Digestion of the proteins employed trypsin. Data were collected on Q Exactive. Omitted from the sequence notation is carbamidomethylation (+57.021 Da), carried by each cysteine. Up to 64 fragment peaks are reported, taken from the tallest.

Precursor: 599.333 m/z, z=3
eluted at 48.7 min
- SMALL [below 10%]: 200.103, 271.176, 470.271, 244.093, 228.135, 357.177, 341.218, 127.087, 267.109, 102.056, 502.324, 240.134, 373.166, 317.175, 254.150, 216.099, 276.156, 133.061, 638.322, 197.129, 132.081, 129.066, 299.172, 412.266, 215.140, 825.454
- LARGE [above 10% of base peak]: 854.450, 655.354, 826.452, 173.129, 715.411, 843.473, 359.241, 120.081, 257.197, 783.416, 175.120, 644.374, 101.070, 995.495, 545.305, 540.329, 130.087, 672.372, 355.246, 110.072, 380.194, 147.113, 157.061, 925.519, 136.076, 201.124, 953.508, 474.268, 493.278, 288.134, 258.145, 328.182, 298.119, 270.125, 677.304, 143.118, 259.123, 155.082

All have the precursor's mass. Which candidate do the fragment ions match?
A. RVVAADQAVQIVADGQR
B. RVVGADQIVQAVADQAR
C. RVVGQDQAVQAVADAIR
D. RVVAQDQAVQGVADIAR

(C)

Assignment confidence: confident, 99%
Peak labels:
mz,ion
175.120,y1 +R
359.241,y3 +AI
474.268,y4 +D
545.305,y5 +A
644.374,y6 +V
715.411,y7 +A
843.473,y8 +Q
355.246,b3 +RVV
412.266,b4 +G
540.329,b5 +Q
655.354,b6 +D
328.182,b6 2+
783.416,b7 +Q
854.450,b8 +A
271.176,y2-NH3
825.454,y8-H2O
925.519,y9-NH3
638.322,b6-NH3
826.452,a8
200.103,int(QA)
216.099,int(QD-CO)
228.135,int(VQ)
244.093,int(QD)
299.172,int(QAV)
357.177,int(AVAD)
101.070,Q immonium